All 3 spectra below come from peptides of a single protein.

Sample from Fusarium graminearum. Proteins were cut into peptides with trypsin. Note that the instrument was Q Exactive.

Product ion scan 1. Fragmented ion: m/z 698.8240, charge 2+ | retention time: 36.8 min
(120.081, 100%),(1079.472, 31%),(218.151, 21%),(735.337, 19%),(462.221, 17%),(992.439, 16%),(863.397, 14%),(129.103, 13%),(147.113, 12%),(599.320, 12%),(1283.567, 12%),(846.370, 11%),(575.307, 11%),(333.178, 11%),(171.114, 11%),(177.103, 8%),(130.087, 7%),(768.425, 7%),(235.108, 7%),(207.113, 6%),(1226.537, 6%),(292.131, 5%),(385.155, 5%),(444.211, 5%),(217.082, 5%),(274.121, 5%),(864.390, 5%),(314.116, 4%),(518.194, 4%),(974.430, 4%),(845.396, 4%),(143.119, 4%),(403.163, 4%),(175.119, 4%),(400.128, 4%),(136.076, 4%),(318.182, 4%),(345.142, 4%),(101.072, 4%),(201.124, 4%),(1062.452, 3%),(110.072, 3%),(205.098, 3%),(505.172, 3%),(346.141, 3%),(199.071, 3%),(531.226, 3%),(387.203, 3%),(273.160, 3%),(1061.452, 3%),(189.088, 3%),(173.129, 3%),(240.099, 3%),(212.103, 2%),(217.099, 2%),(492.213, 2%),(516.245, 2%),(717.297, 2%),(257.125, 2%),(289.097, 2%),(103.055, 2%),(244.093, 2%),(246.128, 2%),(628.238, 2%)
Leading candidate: LGFSEQC(+57.02)IEDAK (confidence 99%)
Peak assignments: {"101.072": "Q immonium", "120.081": "F immonium", "129.103": "y1-H2O", "130.087": "y1-NH3", "143.119": "a2", "147.113": "y1", "171.114": "b2", "177.103": "int GF-CO", "189.088": "int SE-CO", "199.071": "int SE-H2O", "201.124": "y2-NH3", "205.098": "int GF", "207.113": "int FS-CO", "217.082": "int SE", "217.099": "int FS-H2O", "218.151": "y2", "235.108": "int FS", "246.128": "int C(+57.02)I-CO", "274.121": "int C(+57.02)I", "289.097": "int QC(+57.02)", "292.131": "int GFS", "318.182": "b3", "333.178": "y3", "345.142": "int SEQ", "385.155": "int C(+57.02)IE-H2O", "387.203": "b4-H2O", "403.163": "int C(+57.02)IE", "444.211": "y4-H2O", "462.221": "y4", "492.213": "int FSEQ", "505.172": "int SEQC(+57.02)", "516.245": "b5-H2O", "518.194": "int C(+57.02)IED", "531.226": "int EQC(+57.02)I", "575.307": "y5", "735.337": "y6", "846.370": "y7-NH3", "863.397": "y7", "974.430": "y8-H2O", "992.439": "y8", "1061.452": "y9-H2O", "1062.452": "y9-NH3", "1079.472": "y9", "1226.537": "y10", "1283.567": "y11"}

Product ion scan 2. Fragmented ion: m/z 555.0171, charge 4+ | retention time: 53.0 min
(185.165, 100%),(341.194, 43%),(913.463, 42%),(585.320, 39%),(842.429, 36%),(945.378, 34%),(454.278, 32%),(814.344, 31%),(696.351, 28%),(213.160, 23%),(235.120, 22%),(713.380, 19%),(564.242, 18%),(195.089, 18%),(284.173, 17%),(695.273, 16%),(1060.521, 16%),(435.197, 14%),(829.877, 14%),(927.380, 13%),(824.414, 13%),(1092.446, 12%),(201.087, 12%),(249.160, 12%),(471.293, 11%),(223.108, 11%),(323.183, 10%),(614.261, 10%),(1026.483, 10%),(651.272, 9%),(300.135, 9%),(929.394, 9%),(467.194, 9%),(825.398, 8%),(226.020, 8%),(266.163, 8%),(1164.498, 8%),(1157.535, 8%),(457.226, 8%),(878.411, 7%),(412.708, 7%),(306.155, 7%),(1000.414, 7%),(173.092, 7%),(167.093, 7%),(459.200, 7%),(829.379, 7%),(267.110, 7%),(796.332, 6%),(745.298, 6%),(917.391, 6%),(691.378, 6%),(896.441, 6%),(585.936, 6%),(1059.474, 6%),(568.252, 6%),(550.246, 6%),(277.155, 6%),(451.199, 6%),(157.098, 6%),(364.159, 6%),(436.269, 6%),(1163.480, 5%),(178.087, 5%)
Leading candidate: VIYSPHEAEMFAEQMIGHK (confidence 99%)
Peak assignments: {"167.093": "int GH-CO", "173.092": "int EA-CO", "185.165": "a2", "195.089": "int GH", "201.087": "int EA", "213.160": "b2", "235.120": "int PH", "249.160": "int IY-CO", "266.163": "y2-H2O", "267.110": "int HE", "277.155": "int IY", "284.173": "y2", "323.183": "y3-H2O", "341.194": "y3", "412.708": "y7-H2O 2+", "435.197": "int PHEA", "436.269": "y4-H2O", "454.278": "y4", "457.226": "y8 2+", "564.242": "int PHEAE", "585.320": "y5", "696.351": "y6-NH3", "713.380": "y6", "824.414": "y7-H2O", "825.398": "y7-NH3", "829.379": "y14 2+", "842.429": "y7", "896.441": "y8-NH3", "913.463": "y8", "1026.483": "b9", "1060.521": "y9", "1157.535": "b10"}

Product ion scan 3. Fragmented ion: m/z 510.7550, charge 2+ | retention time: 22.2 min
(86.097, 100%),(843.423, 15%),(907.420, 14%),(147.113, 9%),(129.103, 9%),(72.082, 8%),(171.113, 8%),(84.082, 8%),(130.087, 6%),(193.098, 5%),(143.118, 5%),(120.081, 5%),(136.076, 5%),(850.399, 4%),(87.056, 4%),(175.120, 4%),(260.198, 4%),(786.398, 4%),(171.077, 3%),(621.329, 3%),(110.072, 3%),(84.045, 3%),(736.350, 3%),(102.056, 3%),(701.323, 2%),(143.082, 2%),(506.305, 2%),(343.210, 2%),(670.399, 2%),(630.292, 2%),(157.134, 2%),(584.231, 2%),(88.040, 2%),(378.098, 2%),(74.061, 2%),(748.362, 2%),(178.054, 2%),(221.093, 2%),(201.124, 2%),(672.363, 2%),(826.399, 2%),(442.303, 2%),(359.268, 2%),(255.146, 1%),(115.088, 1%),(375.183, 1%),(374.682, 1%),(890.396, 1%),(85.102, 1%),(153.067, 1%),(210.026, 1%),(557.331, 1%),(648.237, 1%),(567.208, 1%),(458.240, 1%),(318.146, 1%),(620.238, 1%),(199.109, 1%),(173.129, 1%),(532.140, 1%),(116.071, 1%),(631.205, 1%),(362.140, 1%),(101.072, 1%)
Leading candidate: IGNDDM(+15.99)VIK (confidence 99%)
Peak assignments: {"72.082": "V immonium", "84.082": "K-NH3 immonium", "86.097": "L/I immonium", "87.056": "N immonium", "88.040": "D immonium", "129.103": "y1-H2O", "130.087": "y1-NH3", "143.118": "a2", "147.113": "y1", "171.113": "b2", "260.198": "y2", "359.268": "y3", "362.140": "int DM(+15.99)V", "378.098": "int DDM(+15.99)", "442.303": "y4-CH4SO", "506.305": "y4", "557.331": "y5-CH4SO", "621.329": "y5", "672.363": "y6-CH4SO", "736.350": "y6", "786.398": "y7-CH4SO", "843.423": "y8-CH4SO", "850.399": "y7", "890.396": "y8-NH3", "907.420": "y8"}

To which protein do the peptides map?
Succinate--CoA ligase [ADP-forming] subunit beta, mitochondrial (FUG_LOCUS562353, A0A2H3HG16, Gibberella zeae).

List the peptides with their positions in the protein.
IGNDDMVIK (72-80), VIYSPHEAEMFAEQMIGHK (103-121), LGFSEQCIEDAK (208-219).

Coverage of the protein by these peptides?
Coverage 9% (40/445 residues).